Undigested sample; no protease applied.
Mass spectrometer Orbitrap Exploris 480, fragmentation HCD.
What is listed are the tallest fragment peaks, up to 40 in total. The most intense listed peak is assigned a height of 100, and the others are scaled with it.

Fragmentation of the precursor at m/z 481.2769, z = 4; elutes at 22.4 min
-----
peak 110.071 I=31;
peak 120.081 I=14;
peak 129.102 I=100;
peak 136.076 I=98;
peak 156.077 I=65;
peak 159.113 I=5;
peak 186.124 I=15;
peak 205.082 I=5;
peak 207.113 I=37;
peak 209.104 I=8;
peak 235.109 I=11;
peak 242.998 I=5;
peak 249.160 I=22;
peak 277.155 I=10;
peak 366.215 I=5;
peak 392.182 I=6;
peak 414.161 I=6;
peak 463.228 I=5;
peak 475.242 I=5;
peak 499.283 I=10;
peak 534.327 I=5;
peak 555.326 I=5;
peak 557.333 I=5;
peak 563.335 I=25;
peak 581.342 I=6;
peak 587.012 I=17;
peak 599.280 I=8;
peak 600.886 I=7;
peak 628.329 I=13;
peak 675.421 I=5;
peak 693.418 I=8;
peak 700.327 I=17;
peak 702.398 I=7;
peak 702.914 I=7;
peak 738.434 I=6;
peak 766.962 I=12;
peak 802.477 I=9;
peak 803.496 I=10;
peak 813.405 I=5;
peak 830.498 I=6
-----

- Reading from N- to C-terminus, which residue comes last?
  H, that is, histidine.

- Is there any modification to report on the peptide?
  No reportable modification.

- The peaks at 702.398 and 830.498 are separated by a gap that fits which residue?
  The gap equals 128.100 and corresponds to lysine (K), which has a residue mass of 128.095.

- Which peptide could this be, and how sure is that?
  1. YASSKDAIKKKFTGIKH (0.99)

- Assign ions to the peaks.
  110.071 -> Imm-H, 120.081 -> Imm-F, 136.076 -> Imm-Y, 156.077 -> y1, 207.113 -> a2, 235.109 -> b2, 534.327 -> y14³⁺, 555.326 -> y5, 563.335 -> y15³⁺, 587.012 -> y16³⁺, 693.418 -> y12²⁺, 702.398 -> y6, 830.498 -> y7

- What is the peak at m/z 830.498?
  The peak at m/z 830.498 belongs to y7, i.e. the last 7 residues (KFTGIKH), charge 1+.

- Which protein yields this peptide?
  Cofilin-2 (CFL2, Q9Y281, Homo sapiens), residues 117 to 133.

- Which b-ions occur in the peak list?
  b2.

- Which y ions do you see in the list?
  y1, y5, y6, y7, y12, y14, y15 and y16.